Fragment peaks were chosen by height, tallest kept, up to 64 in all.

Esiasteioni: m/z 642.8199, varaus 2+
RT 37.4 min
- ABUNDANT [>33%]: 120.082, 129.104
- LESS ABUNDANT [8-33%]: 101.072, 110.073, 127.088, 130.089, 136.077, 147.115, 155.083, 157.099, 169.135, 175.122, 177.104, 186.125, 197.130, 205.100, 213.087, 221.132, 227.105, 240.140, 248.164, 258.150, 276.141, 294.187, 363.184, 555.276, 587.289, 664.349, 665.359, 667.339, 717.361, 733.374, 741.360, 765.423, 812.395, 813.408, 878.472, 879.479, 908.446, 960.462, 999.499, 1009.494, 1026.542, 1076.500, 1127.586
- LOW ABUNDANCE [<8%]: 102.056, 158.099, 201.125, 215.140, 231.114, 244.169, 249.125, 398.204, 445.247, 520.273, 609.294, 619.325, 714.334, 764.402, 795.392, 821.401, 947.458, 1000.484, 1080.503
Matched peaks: 147.115 is y1 | 520.273 is y4 | 821.401 is y7 | 908.446 is y8 | 1009.494 is y9 | 1080.503 is y10 | 205.100 is b2 | 276.141 is b3 | 129.104 is y1-H2O | 130.089 is y1-NH3 | 717.361 is y6-NH3 | 177.104 is a2 | 102.056 is immonium E | 120.082 is immonium F
Proposed peptide: GFATSSDVIEMK
Confidence: 90%
Chemical formula: C55H89N13O20S | Intensity explained: 37% | Cleavages seen: 6 of 11 | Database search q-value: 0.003 | Source protein: Exosome RNA helicase MTR4 (MTREX, P42285) | Protein's organism: Homo sapiens | Precursor neutral mass: 1283.625 Da | Termini: one end was not made by the enzyme | Residues whose order the peaks leave open: G1-F2, S6-V8, I9-M11

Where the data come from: Biological source: Homo sapiens. Sample details: strain: HK-2; material: cells; treatment: sodium oxalate. The proteins had been digested by trypsin. Instrument: Q Exactive (fragmentation by HCD).